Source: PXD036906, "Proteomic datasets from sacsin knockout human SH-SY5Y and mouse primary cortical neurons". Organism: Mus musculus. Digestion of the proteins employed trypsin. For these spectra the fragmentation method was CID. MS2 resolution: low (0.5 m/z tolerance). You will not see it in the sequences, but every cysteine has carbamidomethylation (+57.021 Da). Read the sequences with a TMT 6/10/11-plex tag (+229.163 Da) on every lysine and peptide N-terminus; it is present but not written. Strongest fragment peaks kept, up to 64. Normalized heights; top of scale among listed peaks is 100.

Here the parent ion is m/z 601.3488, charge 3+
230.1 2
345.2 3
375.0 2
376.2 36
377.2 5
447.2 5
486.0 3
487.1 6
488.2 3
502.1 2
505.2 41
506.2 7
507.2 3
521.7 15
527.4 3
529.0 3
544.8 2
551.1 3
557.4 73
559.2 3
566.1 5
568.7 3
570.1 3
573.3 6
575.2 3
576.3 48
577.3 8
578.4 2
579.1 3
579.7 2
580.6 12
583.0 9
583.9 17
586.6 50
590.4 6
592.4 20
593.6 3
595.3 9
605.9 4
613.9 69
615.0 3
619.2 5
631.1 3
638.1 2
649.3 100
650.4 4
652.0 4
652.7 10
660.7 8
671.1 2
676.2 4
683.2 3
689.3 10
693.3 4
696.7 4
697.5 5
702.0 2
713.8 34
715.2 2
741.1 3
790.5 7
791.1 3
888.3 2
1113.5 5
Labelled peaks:
| m/z | ion |
|---|---|
| 376.2 | y1 +K |
| 505.2 | y2 +E |
| 576.3 | y3 +A |
| 689.3 | y4 +I |
| 521.7 | b7²⁺ |
| 1113.5 | b8 +A |
| 557.4 | b8²⁺ |
| 613.9 | b9²⁺ +I |
| 649.3 | b10²⁺ +A |
| 713.8 | b11²⁺ +E |
| 559.2 | y3-NH3 |
| 595.3 | precursor-H2O³⁺ |
| 377.2 | y1 iso1 |
| 506.2 | y2 iso1 |
| 577.3 | y3 iso1 |
Best hit: ALEELQEAIAEK [fairly confident]
PTMs: only the fixed ones | Formula: C74[13C]8H138N16[15N]2O26 | Explained intensity: 63% | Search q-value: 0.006 | From protein: Protein Hook homolog 1 (Hook1, Q8BIL5)